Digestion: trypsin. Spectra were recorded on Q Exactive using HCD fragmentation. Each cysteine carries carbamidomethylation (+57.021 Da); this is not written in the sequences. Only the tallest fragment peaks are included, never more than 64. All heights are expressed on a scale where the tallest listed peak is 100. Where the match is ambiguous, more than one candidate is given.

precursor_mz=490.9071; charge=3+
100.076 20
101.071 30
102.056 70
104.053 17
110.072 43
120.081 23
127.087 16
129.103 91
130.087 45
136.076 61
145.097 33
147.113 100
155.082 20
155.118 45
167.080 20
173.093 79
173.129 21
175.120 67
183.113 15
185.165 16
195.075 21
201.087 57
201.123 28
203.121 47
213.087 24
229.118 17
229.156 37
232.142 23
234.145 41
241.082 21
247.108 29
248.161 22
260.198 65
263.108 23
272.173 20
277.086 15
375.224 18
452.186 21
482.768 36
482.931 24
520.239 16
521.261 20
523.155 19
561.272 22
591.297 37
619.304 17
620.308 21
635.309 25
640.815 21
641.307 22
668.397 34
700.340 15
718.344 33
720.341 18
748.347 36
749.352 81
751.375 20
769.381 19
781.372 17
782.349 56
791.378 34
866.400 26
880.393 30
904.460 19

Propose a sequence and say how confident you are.
- ATQEHLAEVEESK - 99%

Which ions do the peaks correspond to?
m/z 101.071: Q immonium
m/z 102.056: E immonium
m/z 110.072: H immonium
m/z 129.103: y1-H2O+
m/z 130.087: y1-NH3+
m/z 145.097: a2+
m/z 147.113: y1+
m/z 155.082: b2-H2O+
m/z 173.093: b2+
m/z 234.145: y2+
m/z 521.261: y9++
m/z 591.297: y5+
m/z 640.815: y11-H2O++
m/z 641.307: y11-NH3++
m/z 700.340: y12++
m/z 720.341: y6+
m/z 751.375: b7+
m/z 791.378: y7+
m/z 904.460: y8+

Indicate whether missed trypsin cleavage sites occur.
Zero missed sites.